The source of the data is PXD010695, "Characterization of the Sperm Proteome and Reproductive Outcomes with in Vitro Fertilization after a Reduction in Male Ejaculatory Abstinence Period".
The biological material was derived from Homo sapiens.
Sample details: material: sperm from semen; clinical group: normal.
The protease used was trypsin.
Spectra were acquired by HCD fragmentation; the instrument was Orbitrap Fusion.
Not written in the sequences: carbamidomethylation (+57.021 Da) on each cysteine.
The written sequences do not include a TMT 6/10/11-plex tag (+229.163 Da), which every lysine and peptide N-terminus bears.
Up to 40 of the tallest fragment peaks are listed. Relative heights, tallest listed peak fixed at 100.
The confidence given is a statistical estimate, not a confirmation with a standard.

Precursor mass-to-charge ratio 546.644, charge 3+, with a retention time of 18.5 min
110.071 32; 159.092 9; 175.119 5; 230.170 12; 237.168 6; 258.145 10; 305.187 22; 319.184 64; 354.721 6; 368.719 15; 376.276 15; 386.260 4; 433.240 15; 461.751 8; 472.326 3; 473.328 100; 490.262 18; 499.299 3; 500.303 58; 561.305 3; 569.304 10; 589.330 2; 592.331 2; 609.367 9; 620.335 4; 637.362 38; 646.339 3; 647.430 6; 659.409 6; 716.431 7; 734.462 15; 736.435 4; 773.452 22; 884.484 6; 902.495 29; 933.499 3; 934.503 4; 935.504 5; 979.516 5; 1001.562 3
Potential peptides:
* GVNHVEGGWPK (prob. 99%)
Calculated monoisotopic mass: 1636.9091 Da
Bond coverage: 9 of 10
Source protein: Dynein axonemal intermediate chain 2 (DNAI2, Q9GZS0)
Organism: Homo sapiens
Observed mass: 1636.910 Da
Fragment annotation: 110.071 (imm. H); 159.092 (imm. W); 230.170 (tag ion); 237.168 (y2++); 319.184 (b4++); 368.719 (b5++); 376.276 (y1); 386.260 (b2); 433.240 (b6++); 461.751 (b7++); 473.328 (y2); 490.262 (b8++); 500.303 (b3); 561.305 (y8-NH3++); 609.367 (a4); 620.335 (b4-NH3); 637.362 (b4); 659.409 (y3); 716.431 (y4); 736.435 (b5); 773.452 (y5); 884.484 (y6-H2O); 902.495 (y6); 979.516 (b8); 1001.562 (y7)